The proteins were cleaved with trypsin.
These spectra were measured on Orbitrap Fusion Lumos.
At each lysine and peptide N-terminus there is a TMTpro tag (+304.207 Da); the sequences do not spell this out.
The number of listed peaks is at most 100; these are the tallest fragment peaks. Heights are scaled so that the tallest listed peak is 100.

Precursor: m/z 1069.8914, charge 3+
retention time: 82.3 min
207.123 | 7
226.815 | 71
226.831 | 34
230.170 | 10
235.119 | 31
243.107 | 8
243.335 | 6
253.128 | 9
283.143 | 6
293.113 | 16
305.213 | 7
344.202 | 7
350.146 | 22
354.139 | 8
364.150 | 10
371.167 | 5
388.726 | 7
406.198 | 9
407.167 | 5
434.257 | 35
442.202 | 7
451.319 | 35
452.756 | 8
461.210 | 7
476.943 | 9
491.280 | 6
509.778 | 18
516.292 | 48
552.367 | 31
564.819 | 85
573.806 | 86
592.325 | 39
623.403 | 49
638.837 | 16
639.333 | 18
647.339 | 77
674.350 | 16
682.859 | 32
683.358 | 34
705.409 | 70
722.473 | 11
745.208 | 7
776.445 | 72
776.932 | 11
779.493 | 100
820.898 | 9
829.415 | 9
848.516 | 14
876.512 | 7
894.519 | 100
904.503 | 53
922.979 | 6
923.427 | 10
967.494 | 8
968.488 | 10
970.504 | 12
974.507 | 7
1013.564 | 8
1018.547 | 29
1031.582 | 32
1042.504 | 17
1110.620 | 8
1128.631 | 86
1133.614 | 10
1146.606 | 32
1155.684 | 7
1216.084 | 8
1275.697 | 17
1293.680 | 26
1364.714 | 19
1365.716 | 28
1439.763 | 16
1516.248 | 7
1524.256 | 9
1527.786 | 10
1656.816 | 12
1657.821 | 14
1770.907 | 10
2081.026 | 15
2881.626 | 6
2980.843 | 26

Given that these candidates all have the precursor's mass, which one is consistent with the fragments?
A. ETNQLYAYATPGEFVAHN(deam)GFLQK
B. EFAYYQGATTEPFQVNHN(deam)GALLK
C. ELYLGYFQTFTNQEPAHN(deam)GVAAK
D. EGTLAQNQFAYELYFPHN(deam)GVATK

(D)

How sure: 0.99
Labelled peaks:
207.123  internal-PH-CO
235.119  internal-PH
243.107  internal-QN
293.113  internal-YE
305.213  cleaved tag
350.146  internal-PHN(deam)
364.150  internal-AYE
371.167  internal-QNQ
406.198  internal-YEL
407.167  internal-PHN(deam)G
434.257  b1
442.202  internal-AQNQ
451.319  y1
461.210  internal-NQFA
491.280  b2
516.292  y7++
552.367  y2
564.819  y8++
592.325  b3
623.403  y3
705.409  b4
722.473  y4
776.445  b5
779.493  y5
876.512  y6-H2O
894.519  y6
904.503  b6
1013.564  y7-H2O
1018.547  b7
1031.582  y7
1110.620  y8-H2O
1128.631  y8
1146.606  b8
1275.697  y9
1293.680  b9
1364.714  b10
1365.716  b10 M+1
1527.786  b11
1656.816  b12
1657.821  b12 M+1